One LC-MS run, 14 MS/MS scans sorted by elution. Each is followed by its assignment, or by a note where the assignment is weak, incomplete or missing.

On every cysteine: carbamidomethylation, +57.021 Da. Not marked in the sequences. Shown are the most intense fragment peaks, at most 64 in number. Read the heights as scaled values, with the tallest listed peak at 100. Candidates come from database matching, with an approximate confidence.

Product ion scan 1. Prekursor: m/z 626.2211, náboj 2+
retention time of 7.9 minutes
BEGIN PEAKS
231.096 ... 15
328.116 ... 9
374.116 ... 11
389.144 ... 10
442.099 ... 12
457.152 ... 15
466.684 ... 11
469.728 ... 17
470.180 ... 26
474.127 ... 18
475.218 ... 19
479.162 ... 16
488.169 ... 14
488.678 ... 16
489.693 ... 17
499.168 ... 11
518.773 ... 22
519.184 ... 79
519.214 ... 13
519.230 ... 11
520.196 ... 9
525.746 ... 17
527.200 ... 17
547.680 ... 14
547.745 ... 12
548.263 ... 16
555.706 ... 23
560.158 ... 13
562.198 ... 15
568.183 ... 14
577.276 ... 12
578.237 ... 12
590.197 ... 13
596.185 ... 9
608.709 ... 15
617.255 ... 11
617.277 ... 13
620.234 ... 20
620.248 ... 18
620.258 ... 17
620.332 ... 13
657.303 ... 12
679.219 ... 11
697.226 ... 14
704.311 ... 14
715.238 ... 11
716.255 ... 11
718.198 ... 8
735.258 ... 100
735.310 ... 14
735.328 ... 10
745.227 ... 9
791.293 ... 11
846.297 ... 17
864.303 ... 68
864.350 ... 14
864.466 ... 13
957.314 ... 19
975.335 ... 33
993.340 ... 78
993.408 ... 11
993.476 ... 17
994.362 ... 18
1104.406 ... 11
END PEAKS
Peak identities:
y3 519.184
y4 620.234
y5 735.258
y6 864.303
y7 993.340
y6-H2O 846.297
y7-H2O 975.335
y7-H2O^2 488.169
b4-H2O 499.168
b6-H2O 715.238
a2 231.096
internal-EED 374.116
internal-TY[Phospho]E 474.127
Putative IDs:
1) EEEEDTY[Phospho]EK (confidence 0.99)
Source protein: 17S U2 SnRNP complex component HTATSF1 (HTATSF1, O43719); Precursor neutral mass: 1250.428 Da

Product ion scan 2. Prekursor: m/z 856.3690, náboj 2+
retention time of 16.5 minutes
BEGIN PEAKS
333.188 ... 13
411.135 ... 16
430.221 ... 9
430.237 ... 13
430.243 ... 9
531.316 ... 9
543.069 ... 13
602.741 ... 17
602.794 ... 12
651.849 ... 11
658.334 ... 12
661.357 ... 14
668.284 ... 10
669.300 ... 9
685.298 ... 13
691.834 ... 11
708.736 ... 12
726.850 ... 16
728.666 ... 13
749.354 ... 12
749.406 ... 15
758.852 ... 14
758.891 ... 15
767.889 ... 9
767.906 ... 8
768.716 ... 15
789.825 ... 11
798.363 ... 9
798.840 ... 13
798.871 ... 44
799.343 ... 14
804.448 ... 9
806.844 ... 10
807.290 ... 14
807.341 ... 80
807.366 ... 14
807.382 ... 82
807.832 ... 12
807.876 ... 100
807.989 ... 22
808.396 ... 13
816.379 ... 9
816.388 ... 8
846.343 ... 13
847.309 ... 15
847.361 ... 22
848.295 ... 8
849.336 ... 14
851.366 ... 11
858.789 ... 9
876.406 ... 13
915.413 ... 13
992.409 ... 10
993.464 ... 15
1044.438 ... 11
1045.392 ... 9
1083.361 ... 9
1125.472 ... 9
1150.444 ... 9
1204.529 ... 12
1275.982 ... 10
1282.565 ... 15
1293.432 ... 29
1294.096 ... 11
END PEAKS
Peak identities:
y3 333.188
y4 430.243
y6 668.284
b9 915.413
b10 1044.438
y13-H3PO4^2 651.849
y13-H2O^2 691.834
prec-H3PO4^2 807.382
prec-H2O^2 847.361
Putative IDs:
1) GSS[Phospho]PGPRPVEGT[Phospho]PASR (confidence 0.60)
2) GS[Phospho]SPGPRPVEGT[Phospho]PASR (confidence 0.20)
3) something else (confidence 0.20)
The fragments leave the site open.
Source protein: Chromatin assembly factor 1 subunit B (CHAF1B, Q13112); Precursor neutral mass: 1710.723 Da

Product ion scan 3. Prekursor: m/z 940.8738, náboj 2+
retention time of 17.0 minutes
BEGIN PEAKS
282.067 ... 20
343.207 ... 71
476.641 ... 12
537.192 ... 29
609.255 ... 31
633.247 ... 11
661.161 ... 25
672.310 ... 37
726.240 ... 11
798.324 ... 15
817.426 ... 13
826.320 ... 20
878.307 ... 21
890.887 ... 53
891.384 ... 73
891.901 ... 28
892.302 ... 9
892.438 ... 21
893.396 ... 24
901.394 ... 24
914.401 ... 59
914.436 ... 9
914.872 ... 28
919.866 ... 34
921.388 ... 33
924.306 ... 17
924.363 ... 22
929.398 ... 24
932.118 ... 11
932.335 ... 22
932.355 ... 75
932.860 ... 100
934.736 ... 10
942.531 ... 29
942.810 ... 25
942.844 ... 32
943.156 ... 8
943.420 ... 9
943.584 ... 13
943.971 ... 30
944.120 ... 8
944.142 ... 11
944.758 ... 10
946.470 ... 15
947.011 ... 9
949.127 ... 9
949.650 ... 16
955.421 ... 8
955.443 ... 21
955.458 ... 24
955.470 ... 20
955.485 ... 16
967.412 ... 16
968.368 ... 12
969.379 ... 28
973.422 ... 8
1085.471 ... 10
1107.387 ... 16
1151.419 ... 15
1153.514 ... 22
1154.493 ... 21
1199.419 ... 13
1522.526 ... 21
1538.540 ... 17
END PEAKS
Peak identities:
y3 343.207
y9 1153.514
b10 1107.387
b13 1538.540
y8-NH3 973.422
prec-H3PO4^2 891.901
prec-NH3^2 932.355
prec-NH3^2 M+1 932.860
Putative IDs:
1) NGS[Phospho]FGGQYSECRDPAR (confidence 0.40)
2) NGSFGGQY[Phospho]SECRDPAR (confidence 0.20)
3) something else (confidence 0.40)
The fragments leave the site open.
Precursor neutral mass: 1879.733 Da

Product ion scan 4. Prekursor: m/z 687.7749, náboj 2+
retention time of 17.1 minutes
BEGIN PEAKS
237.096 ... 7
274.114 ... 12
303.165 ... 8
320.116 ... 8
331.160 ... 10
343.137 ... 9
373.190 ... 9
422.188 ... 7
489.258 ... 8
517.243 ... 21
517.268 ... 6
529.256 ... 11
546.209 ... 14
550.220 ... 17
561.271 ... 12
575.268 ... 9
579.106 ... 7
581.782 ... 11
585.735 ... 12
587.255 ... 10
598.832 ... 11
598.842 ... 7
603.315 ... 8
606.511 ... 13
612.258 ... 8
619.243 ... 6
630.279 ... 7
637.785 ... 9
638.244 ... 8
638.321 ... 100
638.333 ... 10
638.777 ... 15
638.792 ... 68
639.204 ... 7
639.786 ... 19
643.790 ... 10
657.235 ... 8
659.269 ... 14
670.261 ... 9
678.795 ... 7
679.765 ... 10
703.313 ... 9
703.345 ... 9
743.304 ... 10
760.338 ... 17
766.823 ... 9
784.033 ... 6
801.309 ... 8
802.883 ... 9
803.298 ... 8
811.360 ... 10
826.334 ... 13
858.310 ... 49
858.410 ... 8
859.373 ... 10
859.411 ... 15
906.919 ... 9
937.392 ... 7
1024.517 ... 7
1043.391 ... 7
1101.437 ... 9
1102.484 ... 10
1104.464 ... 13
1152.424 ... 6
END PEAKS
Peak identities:
y7 657.235
y10 858.310
y13 1101.437
b2 274.114
b5 517.243
y7-H2O^2 320.116
y9-H3PO4 703.313
y10-H3PO4 760.338
y11-H3PO4 859.411
y14-H2O^2 585.735
b3-H2O 343.137
prec-H3PO4^2 638.792
internal-SSGV 331.160
Putative IDs:
1) WSSGVGGSGGGSS[Phospho]GR (confidence 0.45)
2) WSSGVGGSGGGS[Phospho]SGR (confidence 0.40)
3) something else (confidence 0.15)
The fragments leave the site open.
Source protein: E3 ubiquitin-protein ligase UBR5 (UBR5, O95071); Precursor neutral mass: 1373.535 Da

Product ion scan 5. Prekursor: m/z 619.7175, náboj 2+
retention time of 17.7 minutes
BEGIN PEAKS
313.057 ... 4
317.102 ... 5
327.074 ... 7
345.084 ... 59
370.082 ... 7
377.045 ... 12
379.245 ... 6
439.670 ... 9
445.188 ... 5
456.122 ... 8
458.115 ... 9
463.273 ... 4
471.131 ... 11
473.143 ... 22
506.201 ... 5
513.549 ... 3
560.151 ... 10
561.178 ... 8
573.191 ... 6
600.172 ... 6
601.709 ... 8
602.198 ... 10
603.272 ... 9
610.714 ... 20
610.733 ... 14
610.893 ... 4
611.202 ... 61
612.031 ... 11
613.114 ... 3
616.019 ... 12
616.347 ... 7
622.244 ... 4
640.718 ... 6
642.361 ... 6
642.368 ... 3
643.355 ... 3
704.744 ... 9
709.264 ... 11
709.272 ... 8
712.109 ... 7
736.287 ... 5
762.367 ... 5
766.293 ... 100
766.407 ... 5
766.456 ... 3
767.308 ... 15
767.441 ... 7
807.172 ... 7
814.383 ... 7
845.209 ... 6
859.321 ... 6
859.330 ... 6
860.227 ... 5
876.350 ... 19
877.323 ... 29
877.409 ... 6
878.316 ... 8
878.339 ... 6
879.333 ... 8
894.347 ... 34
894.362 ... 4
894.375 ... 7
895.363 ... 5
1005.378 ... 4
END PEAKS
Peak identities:
y4 622.244
y5 709.272
y6 766.293
y7 894.347
b2 345.084
b3 473.143
b6 860.227
y7-NH3 877.323
b2-H2O 327.074
b3-NH3 456.122
b5-NH3 600.172
prec-H2O^2 610.714
prec-NH3^2 611.202
Putative IDs:
1) TY[Phospho]QGSY[Phospho]GFR (confidence 0.99)
Source protein: Cellular tumor antigen p53 (TP53, P04637); Precursor neutral mass: 1237.420 Da

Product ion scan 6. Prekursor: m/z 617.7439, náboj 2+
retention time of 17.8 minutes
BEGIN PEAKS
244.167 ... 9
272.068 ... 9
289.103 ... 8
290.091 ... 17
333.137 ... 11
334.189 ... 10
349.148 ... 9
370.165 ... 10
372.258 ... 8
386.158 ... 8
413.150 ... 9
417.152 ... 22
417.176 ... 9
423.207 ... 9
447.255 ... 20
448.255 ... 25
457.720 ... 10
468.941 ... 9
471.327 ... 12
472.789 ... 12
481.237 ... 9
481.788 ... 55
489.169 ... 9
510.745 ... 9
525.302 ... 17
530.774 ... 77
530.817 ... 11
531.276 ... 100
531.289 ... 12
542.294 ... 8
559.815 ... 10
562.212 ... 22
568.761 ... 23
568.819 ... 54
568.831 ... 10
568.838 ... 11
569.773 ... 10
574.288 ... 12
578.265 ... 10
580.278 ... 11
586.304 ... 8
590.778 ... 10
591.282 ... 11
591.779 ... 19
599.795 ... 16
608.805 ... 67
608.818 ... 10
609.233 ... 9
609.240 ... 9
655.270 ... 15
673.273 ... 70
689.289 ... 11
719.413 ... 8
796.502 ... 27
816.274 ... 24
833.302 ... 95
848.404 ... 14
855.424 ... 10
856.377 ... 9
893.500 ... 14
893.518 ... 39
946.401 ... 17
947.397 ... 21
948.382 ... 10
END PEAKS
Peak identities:
y5 673.273
y6 833.302
y6^2 417.152
b4 562.212
y5-H2O 655.270
y6-NH3 816.274
b2-NH3 272.068
prec-H3PO4^2 568.761
prec-NH3^2 609.233
Putative IDs:
1) CQICPY[Phospho]ASR (confidence 0.55)
2) CQICPYAS[Phospho]R (confidence 0.15)
3) CQLCPYAS[Phospho]R (confidence 0.15)
Precursor neutral mass: 1233.473 Da

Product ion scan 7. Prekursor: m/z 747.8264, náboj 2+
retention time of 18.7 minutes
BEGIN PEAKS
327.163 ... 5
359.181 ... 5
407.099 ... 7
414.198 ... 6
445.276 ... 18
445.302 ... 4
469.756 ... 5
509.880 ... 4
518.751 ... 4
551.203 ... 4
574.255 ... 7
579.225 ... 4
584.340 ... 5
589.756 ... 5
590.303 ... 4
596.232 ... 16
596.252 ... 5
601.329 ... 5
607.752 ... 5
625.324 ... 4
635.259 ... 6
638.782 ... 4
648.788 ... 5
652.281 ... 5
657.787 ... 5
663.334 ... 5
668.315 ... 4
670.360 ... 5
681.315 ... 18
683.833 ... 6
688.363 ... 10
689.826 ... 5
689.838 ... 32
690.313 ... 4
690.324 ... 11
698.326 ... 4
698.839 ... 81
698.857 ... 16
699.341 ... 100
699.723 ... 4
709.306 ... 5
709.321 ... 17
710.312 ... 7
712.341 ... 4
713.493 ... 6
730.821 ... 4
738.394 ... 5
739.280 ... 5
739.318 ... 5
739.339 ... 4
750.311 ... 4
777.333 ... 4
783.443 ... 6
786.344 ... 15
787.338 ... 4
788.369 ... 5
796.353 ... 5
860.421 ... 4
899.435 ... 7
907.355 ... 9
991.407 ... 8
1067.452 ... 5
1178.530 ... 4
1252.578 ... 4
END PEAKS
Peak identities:
y5 445.276
y8 786.344
y9 899.435
y10^2 518.751
b5 596.232
b6 709.321
b7 796.353
y7-H3PO4 601.329
y7-H2O 681.315
y8-H3PO4 688.363
y10-H3PO4^2 469.756
y11-H2O^2 574.255
y12-H2O^2 638.782
y13-H3PO4^2 663.334
prec-H3PO4^2 698.839
prec-NH3^2 739.318
prec-H3PO4^2 M+1 699.341
Putative IDs:
1) AEEEHLSSS[Phospho]GGLAK (confidence 0.55)
2) AEEEHLSS[Phospho]SGGLAK (confidence 0.30)
3) something else (confidence 0.15)
The fragments leave the site open.
Source protein: Rho GTPase-activating protein 29 (ARHGAP29, Q52LW3); Precursor neutral mass: 1493.638 Da

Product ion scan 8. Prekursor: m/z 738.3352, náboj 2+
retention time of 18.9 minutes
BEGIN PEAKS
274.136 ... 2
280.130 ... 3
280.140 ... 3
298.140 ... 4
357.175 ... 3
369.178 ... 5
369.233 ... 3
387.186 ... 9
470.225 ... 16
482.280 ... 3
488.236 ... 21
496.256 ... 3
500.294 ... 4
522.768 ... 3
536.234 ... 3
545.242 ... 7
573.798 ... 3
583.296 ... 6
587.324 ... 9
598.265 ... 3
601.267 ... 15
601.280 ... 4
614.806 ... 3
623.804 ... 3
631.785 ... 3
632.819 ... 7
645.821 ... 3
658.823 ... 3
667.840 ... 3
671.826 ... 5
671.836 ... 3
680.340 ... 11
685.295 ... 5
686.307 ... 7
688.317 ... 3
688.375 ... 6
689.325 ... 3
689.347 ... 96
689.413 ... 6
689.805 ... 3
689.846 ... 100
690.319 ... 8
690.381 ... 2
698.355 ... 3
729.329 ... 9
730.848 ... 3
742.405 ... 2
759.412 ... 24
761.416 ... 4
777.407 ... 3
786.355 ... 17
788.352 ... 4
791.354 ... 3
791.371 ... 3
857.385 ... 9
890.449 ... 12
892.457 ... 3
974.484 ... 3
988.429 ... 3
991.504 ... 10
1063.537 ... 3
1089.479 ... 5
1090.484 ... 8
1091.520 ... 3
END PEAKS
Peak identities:
y5 598.265
y6 685.295
y7 786.355
y8 857.385
y9 988.429
y10 1089.479
y10^2 545.242
b4 387.186
b5 488.236
b7 690.319
b8 791.354
y5-H3PO4 500.294
y6-H3PO4 587.324
y7-H3PO4 688.375
y8-H3PO4 759.412
y9-H3PO4 890.449
y10-H3PO4 991.504
y10-H3PO4^2 496.256
y10-H2O^2 536.234
y13-H3PO4^2 632.819
b3-H2O 298.140
b4-H2O 369.178
b5-H2O 470.225
b6-H2O 601.267
prec-H3PO4^2 689.347
prec-H2O^2 729.329
prec-H3PO4^2 M+1 689.846
Putative IDs:
1) [Acetyl]-ATTATMATSGS[Phospho]ARK (confidence 0.95)
Source protein: Eukaryotic initiation factor 4A-III (EIF4A3, P38919); Precursor neutral mass: 1474.656 Da

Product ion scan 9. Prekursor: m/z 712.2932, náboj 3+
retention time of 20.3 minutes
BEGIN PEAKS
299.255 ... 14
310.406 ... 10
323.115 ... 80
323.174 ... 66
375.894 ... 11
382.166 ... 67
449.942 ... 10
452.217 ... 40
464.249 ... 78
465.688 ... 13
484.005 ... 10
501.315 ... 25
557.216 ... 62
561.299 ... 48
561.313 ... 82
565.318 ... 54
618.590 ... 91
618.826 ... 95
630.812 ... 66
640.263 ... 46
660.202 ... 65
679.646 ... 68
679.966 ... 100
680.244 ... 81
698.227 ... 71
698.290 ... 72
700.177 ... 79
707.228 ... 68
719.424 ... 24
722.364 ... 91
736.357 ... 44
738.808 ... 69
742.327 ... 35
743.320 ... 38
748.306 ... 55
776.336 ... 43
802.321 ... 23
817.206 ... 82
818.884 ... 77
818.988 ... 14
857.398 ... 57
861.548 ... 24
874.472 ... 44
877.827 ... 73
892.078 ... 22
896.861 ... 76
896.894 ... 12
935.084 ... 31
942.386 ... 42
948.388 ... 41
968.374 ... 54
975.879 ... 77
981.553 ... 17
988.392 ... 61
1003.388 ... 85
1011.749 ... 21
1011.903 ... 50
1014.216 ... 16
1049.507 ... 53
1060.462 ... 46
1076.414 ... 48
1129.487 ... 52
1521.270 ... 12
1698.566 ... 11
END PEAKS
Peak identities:
y4 464.249
y5 561.299
y6 742.327
y8 988.392
y13^2 748.306
y16^2 975.879
b5 640.263
b9 1060.462
b10-H3PO4 1049.507
b10-H2O 1129.487
b13-H3PO4^2 738.808
b15-H2O^2 877.827
prec-H3PO4^3 679.646
Putative IDs:
1) IACKS[Phospho]PPPESMDT[Phospho]PTSTR (confidence 0.90)
Source protein: Proliferation marker protein Ki-67 (MKI67, P46013); Precursor neutral mass: 2133.858 Da

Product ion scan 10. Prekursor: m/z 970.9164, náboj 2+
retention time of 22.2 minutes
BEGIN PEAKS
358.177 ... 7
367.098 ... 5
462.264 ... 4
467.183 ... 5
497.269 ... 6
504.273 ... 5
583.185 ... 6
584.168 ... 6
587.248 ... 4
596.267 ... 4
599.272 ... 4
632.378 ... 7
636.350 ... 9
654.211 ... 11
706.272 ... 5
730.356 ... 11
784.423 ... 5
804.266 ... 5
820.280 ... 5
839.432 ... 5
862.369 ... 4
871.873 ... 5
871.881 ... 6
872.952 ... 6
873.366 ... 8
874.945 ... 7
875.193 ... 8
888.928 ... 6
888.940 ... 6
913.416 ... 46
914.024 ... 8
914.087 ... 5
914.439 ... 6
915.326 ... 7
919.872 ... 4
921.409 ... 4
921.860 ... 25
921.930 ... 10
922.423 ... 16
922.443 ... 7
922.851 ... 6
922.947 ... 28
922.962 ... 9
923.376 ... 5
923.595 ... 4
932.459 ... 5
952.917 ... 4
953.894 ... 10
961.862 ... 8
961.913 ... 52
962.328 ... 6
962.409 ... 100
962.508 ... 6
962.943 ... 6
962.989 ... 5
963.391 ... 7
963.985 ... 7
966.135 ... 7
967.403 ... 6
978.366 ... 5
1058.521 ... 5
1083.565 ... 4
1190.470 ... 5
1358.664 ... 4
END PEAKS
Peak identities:
y5 636.350
y9 1058.521
y13 1358.664
b3 367.098
b5 583.185
b6 654.211
y16-H2O^2 862.369
b11-H3PO4 913.416
prec-H3PO4^2 921.930
prec-H2O^2 961.913
prec-NH3^2 962.409
Putative IDs:
1) QAS[Phospho]TDAGTAGALT[Phospho]PQHVR (confidence 0.45)
2) QAST[Phospho]DAGTAGALT[Phospho]PQHVR (confidence 0.35)
3) something else (confidence 0.20)
The fragments leave the site open.
Source protein: Transcriptional coactivator YAP1 (YAP1, P46937); Precursor neutral mass: 1939.818 Da

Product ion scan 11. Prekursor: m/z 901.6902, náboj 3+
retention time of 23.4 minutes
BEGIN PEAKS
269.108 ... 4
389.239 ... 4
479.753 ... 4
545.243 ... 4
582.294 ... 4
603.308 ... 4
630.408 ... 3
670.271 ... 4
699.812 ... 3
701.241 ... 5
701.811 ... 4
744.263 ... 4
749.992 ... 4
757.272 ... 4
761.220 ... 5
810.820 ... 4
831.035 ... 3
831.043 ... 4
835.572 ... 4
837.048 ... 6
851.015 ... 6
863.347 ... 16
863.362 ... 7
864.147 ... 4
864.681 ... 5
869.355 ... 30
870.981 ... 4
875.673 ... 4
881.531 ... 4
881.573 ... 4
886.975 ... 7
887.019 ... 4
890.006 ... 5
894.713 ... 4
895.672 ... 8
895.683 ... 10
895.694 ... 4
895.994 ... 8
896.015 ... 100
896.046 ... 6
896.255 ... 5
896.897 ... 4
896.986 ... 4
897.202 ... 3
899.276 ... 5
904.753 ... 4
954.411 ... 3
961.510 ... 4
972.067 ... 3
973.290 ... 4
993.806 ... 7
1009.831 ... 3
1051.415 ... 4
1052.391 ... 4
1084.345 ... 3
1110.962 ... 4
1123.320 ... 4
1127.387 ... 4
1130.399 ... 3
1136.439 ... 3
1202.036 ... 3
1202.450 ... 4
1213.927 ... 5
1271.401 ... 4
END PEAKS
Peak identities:
y3 389.239
y5 630.408
y8 961.510
y19^2 1202.450
b16^2 993.806
b12-H3PO4^2 701.241
b18-H3PO4^2 1052.391
b20-NH3^2 1213.927
prec-H2O^3 895.683
prec-NH3^3 896.015
Putative IDs:
1) QNGS[Phospho]NDSDRYS[Phospho]DNEEDSKIELK (confidence 0.20)
2) QNGS[Phospho]NDSDRY[Phospho]SDNEEDSKIELK (confidence 0.20)
3) QNGSNDSDRY[Phospho]S[Phospho]DNEEDSKIELK (confidence 0.15)
4) QNGSNDS[Phospho]DRY[Phospho]SDNEEDSKIELK (confidence 0.15)
5) something else (confidence 0.30)
The fragments leave the site open.
Precursor neutral mass: 2702.049 Da

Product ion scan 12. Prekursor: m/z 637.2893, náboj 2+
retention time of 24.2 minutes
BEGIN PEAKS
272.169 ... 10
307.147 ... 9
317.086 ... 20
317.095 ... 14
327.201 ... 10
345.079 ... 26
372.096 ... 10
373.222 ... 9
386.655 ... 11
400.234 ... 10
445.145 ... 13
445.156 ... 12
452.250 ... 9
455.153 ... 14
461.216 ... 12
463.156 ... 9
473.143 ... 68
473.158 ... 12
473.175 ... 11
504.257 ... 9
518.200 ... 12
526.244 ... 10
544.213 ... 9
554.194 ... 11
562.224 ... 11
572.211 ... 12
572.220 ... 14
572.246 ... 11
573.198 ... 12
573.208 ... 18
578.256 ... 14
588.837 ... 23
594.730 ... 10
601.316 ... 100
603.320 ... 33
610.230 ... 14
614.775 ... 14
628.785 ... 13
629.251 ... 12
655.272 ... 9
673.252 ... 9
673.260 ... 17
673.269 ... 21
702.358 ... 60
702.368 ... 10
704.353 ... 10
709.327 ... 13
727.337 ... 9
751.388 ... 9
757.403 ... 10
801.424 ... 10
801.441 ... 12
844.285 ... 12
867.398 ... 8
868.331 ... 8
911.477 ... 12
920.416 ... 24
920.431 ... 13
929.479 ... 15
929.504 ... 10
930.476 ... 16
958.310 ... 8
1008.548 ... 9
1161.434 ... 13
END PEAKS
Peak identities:
y2 272.169
y3 373.222
y4 504.257
y5 601.316
y6 702.358
y7 801.424
y8 929.479
b2 345.079
b3 473.143
b4 572.211
b5 673.260
y8-H2O 911.477
y9-NH3^2 578.256
b4-H2O 554.194
a2 317.086
a3 445.145
a4 544.213
internal-Y[Phospho]Q 372.096
y8 M+1 930.476
Putative IDs:
1) TY[Phospho]QVTPMTPR (confidence 0.99)
Source protein: Disks large-associated protein 5 (DLGAP5, Q15398); Precursor neutral mass: 1272.564 Da

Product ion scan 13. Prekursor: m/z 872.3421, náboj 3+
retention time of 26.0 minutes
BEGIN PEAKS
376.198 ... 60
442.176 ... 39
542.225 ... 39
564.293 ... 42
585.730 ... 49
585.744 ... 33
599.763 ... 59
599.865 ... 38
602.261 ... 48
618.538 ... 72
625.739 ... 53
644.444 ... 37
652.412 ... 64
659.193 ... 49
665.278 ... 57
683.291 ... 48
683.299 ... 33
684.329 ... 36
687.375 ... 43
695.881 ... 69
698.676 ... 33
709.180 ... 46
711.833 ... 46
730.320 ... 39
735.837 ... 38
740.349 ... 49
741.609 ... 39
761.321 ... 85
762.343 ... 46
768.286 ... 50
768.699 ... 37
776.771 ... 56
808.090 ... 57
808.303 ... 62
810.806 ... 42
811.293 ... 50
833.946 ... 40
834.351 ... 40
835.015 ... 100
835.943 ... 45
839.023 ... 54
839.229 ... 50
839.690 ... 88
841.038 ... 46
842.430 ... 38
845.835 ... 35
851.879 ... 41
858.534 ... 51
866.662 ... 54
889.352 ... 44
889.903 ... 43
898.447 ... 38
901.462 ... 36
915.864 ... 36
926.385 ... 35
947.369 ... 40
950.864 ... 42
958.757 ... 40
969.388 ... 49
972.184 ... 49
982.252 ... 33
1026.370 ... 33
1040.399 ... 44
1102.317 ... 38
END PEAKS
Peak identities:
y3 376.198
y9 1040.399
y12^2 683.291
y17^2 915.864
b10^2 542.225
b11^2 625.739
b18^2 1026.370
y14-H3PO4^2 761.321
b6-NH3 768.286
b9-H3PO4 898.447
prec-H3PO4^3 839.690
prec-NH3^3 866.662
Putative IDs:
1) KLDFNS[Phospho]PGGSS[Phospho]PVENSDCSTNSR (confidence 0.60)
2) KLDFNS[Phospho]PGGS[Phospho]SPVENSDCSTNSR (confidence 0.15)
3) something else (confidence 0.25)
The fragments leave the site open.
Precursor neutral mass: 2614.004 Da

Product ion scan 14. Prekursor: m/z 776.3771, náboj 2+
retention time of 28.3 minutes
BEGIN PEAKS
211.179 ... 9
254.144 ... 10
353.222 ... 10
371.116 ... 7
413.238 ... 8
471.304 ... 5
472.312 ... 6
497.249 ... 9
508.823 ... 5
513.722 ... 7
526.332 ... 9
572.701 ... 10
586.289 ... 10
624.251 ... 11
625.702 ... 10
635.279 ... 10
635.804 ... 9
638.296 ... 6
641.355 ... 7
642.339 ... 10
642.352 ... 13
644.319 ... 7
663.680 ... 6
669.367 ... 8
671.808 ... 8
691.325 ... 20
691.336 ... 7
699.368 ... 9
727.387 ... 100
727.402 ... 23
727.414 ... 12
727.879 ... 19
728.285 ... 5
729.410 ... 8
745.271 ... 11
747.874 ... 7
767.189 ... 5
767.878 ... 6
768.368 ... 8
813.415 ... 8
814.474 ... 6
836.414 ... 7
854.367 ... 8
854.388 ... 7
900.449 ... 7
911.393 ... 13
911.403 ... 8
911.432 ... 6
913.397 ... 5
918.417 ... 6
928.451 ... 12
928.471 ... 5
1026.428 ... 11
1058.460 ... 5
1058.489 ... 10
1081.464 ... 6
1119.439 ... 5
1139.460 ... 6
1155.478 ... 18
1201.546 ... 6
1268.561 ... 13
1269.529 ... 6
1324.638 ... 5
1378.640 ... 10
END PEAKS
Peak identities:
y4 471.304
y5 638.296
y7 854.367
y8 911.393
y9 1026.428
y9^2 513.722
y10 1155.478
y11 1268.561
y12^2 691.325
y13^2 747.874
b5 526.332
b6 641.355
b10 1081.464
y6-H3PO4 669.367
y8-H3PO4 813.415
y9-H3PO4 928.451
y12-H3PO4^2 642.339
prec-H3PO4^2 727.387
prec-NH3^2 767.878
Putative IDs:
1) GILLEDGSES[Phospho]PAKR (confidence 0.95)
Source protein: Retinoblastoma-like protein 2 (RBL2, Q08999); Precursor neutral mass: 1550.740 Da

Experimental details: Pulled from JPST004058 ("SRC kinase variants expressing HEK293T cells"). The sample derives from Homo sapiens. Sample conditions: strain: HEK293T; material: cell lysate; extract: TiO2 phosphopeptide enrichment. Enzymatic digestion was performed using trypsin.